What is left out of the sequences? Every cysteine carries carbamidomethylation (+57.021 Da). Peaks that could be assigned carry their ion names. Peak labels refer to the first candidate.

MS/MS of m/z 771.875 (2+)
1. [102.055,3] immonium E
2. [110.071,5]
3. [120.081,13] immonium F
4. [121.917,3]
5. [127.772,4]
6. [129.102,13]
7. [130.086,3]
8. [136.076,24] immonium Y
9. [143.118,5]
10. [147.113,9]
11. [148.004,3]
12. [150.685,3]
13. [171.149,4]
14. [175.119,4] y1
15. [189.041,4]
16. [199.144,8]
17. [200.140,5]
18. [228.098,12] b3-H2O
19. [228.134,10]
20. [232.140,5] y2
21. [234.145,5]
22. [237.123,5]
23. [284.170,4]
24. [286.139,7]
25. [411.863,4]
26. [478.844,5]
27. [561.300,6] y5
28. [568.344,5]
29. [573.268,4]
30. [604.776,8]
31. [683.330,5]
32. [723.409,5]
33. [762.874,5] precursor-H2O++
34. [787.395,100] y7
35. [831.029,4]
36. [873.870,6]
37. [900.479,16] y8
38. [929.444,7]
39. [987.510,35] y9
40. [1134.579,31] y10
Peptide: GSTYFSIPELSEGR
Reliability: 99%
Formula: C68H103N17O24
Calculated monoisotopic mass: 1541.7362 Da
Share of listed intensity explained: 62%
Bonds covered: 7 of 13
Precursor neutral mass: 1541.735 Da
Order not fixed by the main ion series: G1-Y4, P8-E9, L10-E12

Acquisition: Organism of origin: Prevotella intermedia ATCC 25611 = DSM 20706. Conditions of this sample: strain: ATCC 25611. The protease used was trypsin. The measurements were made on Orbitrap Fusion Lumos.